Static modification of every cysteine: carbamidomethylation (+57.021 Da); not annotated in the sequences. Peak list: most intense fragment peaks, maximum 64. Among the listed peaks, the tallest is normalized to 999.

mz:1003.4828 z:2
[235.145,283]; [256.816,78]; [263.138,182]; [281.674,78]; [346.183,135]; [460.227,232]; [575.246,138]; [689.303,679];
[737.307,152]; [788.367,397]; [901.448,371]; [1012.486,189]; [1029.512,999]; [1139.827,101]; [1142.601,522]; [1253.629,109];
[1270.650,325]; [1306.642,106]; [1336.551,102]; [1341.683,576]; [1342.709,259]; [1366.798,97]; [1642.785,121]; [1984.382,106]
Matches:
- YVTDGEAQIQIVNDNGNR (99%)
Elemental formula: C83H132N26O32; Theoretical neutral mass: 2004.9501 Da; Explained intensity: 83%; Bonds covered: 12 of 17; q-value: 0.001; Observed mass: 2004.951 Da; Peptide ends: one end was not made by the enzyme
Fragment matches: 1029.512 -> y9+, 689.303 -> y6+, 1341.683 -> y12+, 1142.601 -> y10+, 788.367 -> y7+, 901.448 -> y8+, 1270.650 -> y11+, 235.145 -> a2+, 460.227 -> y4+, 1012.486 -> y9-NH3+, 263.138 -> b2+, 575.246 -> y5+, 346.183 -> y3+, 1642.785 -> y15+, 1253.629 -> y11-NH3+

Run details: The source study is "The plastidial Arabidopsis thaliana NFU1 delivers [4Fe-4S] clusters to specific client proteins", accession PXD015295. Species: Arabidopsis thaliana. Sample conditions: material: seedlings; time: 14 days; extract: anti-GFP co-immunoprecipitate. Protease: trypsin. Source instrument: Q Exactive. Fragment m/z values are singly charged equivalents where a charge could be assigned, and as recorded otherwise.